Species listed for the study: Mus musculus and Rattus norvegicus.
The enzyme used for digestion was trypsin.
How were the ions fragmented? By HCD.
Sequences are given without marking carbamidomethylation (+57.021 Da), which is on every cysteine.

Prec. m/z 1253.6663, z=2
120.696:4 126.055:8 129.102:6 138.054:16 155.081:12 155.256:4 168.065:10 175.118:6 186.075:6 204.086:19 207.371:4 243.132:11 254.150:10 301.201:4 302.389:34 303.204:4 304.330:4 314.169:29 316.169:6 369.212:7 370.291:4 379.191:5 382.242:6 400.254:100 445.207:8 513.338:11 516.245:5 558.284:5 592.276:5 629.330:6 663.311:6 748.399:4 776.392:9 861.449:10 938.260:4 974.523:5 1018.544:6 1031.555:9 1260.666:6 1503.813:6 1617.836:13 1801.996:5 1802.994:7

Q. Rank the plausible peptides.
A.
1) LEAMLFAIDEINKDNYLLPGVK (confidence 99%)

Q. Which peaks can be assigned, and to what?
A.
- y3, 303.204
- y4, 400.254
- y5, 513.338
- y9, 1018.544
- y11, 1260.666
- y14, 1617.836
- y16, 1801.996
- y18²⁺, 1031.555
- b2, 243.132
- b3, 314.169
- b4, 445.207
- b5, 558.284
- b7, 776.392
- y1-H2O, 129.102
- y4-H2O, 382.242
- a7, 748.399
- int PG, 155.081
- int PGV, 254.150
- int AML, 316.169
- y16+i, 1802.994

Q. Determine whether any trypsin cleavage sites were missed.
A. Count: 1. Location: after K13.